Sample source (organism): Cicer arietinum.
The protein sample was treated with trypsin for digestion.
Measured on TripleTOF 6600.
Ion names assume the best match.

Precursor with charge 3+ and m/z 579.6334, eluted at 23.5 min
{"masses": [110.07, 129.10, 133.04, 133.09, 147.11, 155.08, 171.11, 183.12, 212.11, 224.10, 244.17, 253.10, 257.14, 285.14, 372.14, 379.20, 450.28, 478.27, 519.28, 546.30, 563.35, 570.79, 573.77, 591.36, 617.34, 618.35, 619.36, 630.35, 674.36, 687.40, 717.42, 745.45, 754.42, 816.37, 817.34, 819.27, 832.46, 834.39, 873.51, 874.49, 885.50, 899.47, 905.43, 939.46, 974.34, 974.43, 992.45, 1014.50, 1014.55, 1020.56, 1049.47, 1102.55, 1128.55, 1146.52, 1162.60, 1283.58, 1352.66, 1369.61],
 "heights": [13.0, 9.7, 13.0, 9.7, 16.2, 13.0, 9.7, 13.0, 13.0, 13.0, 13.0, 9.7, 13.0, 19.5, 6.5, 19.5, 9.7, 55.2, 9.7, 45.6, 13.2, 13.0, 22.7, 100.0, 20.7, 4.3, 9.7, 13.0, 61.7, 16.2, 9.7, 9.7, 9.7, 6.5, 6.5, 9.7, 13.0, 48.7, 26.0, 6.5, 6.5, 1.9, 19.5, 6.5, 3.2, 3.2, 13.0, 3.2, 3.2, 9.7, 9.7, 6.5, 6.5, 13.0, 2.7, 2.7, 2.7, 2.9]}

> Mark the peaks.
y5 (546.30), y6 +A (617.34), y7 +G (674.36), y8 +C[+57.0215] (834.39), y9 +A (905.43), y10 +S (992.45), y11 +G (1049.47), y12 +P (1146.52), y12++ (573.77), b4 (379.20), b5 +V (478.27), b6 +I (591.36), b9 +PGS (832.46), y8-H2O (816.37), y10-H2O (974.43), b10-H2O (885.50), b12-H2O (1102.55), a5 (450.28), int PG (155.08), int GI (171.11), immonium H (110.07), immonium C(cam) (133.04)

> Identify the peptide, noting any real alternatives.
  HGIAVIPGSAC[+57.0215]GASGNLR 99%

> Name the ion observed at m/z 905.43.
At m/z 905.43 the ion is y9, which denotes the last 9 residues (ACGASGNLR), charge 1+.

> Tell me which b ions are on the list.
b4, b5, b6 and b9.